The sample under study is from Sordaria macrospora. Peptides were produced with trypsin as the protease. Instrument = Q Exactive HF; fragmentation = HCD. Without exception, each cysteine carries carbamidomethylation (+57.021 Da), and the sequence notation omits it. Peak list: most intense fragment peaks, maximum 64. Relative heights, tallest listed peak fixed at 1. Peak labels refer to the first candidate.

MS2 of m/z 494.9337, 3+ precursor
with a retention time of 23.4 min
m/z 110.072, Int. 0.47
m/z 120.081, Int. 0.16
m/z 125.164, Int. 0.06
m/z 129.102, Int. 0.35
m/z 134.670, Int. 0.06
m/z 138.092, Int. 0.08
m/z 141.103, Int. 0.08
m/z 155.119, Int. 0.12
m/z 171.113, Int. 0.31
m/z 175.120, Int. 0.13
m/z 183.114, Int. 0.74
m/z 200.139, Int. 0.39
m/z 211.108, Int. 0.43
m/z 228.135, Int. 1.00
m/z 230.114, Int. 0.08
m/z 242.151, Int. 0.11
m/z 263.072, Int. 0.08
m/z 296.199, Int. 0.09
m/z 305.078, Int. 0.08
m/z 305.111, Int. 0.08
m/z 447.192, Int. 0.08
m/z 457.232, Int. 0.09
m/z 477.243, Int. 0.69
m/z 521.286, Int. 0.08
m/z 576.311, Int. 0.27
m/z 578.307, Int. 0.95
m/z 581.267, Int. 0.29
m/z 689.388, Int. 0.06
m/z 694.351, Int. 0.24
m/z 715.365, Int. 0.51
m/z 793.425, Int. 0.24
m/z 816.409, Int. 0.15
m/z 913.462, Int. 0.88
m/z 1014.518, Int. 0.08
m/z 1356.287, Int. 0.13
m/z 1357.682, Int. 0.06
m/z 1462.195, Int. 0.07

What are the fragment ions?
{"175.120": "y1", "521.286": "y4", "578.307": "y5", "715.365": "y6", "816.409": "y7", "913.462": "y8", "457.232": "y8 2+", "1014.518": "y9", "228.135": "b2", "211.108": "b2-NH3", "200.139": "a2", "171.113": "internal LG", "230.114": "internal GAT", "242.151": "internal LGA", "110.072": "imm H", "120.081": "imm F"}

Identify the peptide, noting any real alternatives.
LNLGATPTHGAQFR (secure, 99%)
Likely co-fragmented peptide: SQVHEIVLVGGSTR/3 at m/z 494.61, with y5 477.243, y6 576.311, b5 581.267, b6 694.351, b7 793.425